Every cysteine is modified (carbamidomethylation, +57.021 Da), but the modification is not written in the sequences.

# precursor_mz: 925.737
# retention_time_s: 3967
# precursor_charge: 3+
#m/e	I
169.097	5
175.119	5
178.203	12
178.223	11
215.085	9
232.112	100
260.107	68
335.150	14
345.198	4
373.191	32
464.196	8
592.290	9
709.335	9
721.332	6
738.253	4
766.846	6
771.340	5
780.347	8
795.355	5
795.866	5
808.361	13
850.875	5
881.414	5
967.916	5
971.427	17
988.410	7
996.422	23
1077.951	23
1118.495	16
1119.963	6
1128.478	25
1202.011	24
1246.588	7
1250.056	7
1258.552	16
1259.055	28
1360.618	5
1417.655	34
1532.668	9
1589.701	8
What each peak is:
175.119 → y1
335.150 → y2
464.196 → y3
592.290 → y4
721.332 → y5
808.361 → y6
971.427 → y7
1118.495 → y8
1246.588 → y9
1360.618 → y10
1417.655 → y11
709.335 → y11^2
1532.668 → y12
766.846 → y12^2
1589.701 → y13
795.355 → y13^2
967.916 → y16^2
996.422 → y17^2
1077.951 → y18^2
1128.478 → y19^2
1202.011 → y20^2
1258.552 → y21^2
260.107 → b2
373.191 → b3
850.875 → y14-NH3^2
1119.963 → y19-NH3^2
1250.056 → y21-NH3^2
232.112 → a2
345.198 → a3
1259.055 → y21^2 isotope
Potential peptides:
1. CVLFTYGGCQGN[Deamidated]GNKFYSEKECR: 99%
Modifications: deamidation on N12
Molecular formula: C118H175N33O39S3
Calculated monoisotopic mass: 2774.1887 Da
Share of listed intensity explained: 88%
Cleavages seen: 19 of 22
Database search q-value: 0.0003
Measured neutral mass: 2774.189 Da
Order not fixed by the main ion series: C1-V2, G8-Q10

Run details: The sample comes from Macaca mulatta. Sample details: material: depleted plasma; health: cortical injury of primary motor cortex; time: 14 days after injury (before second infusion). Proteins were digested with trypsin. Fragmentation: HCD; instrument: Orbitrap Fusion Lumos.